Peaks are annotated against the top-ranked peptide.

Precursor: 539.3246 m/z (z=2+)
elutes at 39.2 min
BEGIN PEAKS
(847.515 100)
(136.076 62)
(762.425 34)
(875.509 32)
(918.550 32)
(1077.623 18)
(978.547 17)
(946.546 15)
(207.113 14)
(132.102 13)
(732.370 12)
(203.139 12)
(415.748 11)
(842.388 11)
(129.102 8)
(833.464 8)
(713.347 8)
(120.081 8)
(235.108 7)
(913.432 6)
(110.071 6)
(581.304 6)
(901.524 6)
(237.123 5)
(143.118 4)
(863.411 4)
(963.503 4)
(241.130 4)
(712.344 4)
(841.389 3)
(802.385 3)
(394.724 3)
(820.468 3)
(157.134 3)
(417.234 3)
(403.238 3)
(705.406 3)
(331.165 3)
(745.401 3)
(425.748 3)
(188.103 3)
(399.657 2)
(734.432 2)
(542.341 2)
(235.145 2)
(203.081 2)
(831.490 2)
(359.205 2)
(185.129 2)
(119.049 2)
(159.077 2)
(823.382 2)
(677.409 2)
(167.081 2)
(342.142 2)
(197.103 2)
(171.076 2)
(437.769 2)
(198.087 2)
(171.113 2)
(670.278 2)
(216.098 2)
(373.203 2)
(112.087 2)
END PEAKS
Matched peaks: 112.087: imm. R-NH3; 132.102: y1+; 136.076: imm. Y; 185.129: y2-H2O+; 203.139: y2+; 373.203: b6-NH3++; 542.341: b4+; 677.409: a5+; 705.406: b5+; 734.432: a6+; 745.401: b6-NH3+; 762.425: b6+; 847.515: a7+; 875.509: b7+; 918.550: a8+; 946.546: b8+
Likeliest peptide: KRKEYGIAL (99%)
Mods: none
Calculated monoisotopic mass: 1076.6342 Da
Protein: NEDD8 ultimate buster 1 (NUB1, Q9Y5A7)
Organism: Homo sapiens

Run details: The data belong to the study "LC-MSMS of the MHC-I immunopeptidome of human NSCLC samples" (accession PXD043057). Sample species: Homo sapiens. Sample conditions: material: lung tumor tissue; clinical group: non-small cell lung carcinoma; extract: MHC class I immunoprecipitation (W6/32), eluted peptides. Note that the peptides were measured with no protease digestion. Spectra from orbitrap.